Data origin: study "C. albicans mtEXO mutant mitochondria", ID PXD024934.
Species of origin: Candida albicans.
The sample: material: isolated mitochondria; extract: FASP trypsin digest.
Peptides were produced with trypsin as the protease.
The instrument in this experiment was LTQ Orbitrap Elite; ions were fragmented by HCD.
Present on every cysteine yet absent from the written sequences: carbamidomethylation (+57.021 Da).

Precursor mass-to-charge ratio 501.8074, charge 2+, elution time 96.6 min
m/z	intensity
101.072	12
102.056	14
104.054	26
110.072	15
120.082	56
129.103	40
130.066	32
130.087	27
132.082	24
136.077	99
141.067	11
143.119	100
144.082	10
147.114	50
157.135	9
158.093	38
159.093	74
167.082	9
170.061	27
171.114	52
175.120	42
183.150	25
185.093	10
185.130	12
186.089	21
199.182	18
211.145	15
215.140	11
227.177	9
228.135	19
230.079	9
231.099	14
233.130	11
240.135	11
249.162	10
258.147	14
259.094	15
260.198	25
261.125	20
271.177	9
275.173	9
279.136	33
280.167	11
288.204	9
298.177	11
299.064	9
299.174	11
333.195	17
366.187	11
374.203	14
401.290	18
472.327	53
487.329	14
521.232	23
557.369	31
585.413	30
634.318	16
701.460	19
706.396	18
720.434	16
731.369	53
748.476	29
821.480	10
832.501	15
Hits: {"AVMTILNLK": "99%"}
Modified residues: none; Molecular formula: C45H83N11O12S; Monoisotopic mass: 1001.5943 Da; Precursor error: +5.9 ppm; Share of listed intensity explained: 24%; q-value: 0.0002; Protein match: Mitochondrial 37S ribosomal protein MRPS28 (CAALFM_CR01370CA, A0A1D8PRY0); Residues: 155-163; Protein's organism: Candida albicans; Observed mass: 1001.600 Da; Residues whose order the peaks leave open: A1-V2, T4-I5, L6-N7
Assignments:
143.119	a2
171.114	b2
147.114	y1
129.103	y1-H2O
130.087	y1-NH3
104.054	Imm-M
260.198	y2
701.460	y6
832.501	y7
487.329	y4